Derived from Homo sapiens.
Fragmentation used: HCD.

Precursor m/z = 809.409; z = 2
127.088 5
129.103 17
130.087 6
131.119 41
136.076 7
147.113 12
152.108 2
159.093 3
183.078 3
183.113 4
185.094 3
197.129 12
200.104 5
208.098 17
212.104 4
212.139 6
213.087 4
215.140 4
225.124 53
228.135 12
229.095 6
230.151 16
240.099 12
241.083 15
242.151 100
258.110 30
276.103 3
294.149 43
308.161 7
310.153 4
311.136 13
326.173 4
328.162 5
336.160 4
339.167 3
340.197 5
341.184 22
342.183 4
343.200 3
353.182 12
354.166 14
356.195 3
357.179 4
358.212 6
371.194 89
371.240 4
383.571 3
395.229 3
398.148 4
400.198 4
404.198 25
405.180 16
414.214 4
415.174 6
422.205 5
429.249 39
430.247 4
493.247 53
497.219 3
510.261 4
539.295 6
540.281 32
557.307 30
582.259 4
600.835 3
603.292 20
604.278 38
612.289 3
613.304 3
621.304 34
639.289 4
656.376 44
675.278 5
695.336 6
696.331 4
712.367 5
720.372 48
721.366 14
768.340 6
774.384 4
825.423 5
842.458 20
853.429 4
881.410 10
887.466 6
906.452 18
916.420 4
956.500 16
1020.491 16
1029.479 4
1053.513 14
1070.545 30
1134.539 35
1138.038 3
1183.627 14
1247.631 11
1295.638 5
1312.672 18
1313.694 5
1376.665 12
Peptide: LQEINNWVQAQM[Oxidation]K (almost certain, 99%)
Formula: C70H112N20O22S; Calculated monoisotopic mass: 1616.7981 Da; Share of listed intensity explained: 73%; Source protein: Pigment epithelium-derived factor (SERPINF1, P36955); Protein's organism: Homo sapiens; Precursor neutral mass: 1616.803 Da; Order not shown by the fragments: L1-Q2
Ion assignments:
- 129.103: y1-H2O
- 130.087: y1-NH3
- 147.113: y1
- 159.093: immonium W
- 200.104: internal QA
- 225.124: b2-NH3
- 228.135: internal IN
- 229.095: internal NN
- 230.151: y2-CH4SO
- 240.099: internal QE-H2O
- 242.151: b2
- 258.110: internal QE
- 276.103: internal QM[Oxidation]
- 294.149: y2
- 328.162: internal QAQ
- 339.167: internal EIN-H2O
- 343.200: a3
- 353.182: b3-H2O
- 354.166: b3-NH3
- 357.179: internal EIN
- 358.212: y3-CH4SO
- 371.194: b3
- 400.198: internal NWV
- 404.198: y3-H2O
- 405.180: y3-NH3
- 414.214: internal WVQ
- 415.174: internal NNW
- 422.205: y3
- 429.249: y4-CH4SO
- 493.247: y4
- 557.307: y5-CH4SO
- 604.278: y5-NH3
- 621.304: y5
- 656.376: y6-CH4SO
- 695.336: b6-NH3
- 712.367: b6
- 720.372: y6
- 842.458: y7-CH4SO
- 881.410: b7-NH3
- 906.452: y7
- 956.500: y8-CH4SO
- 1020.491: y8
- 1070.545: y9-CH4SO
- 1134.539: y9
- 1183.627: y10-CH4SO
- 1247.631: y10
- 1312.672: y11-CH4SO
- 1376.665: y11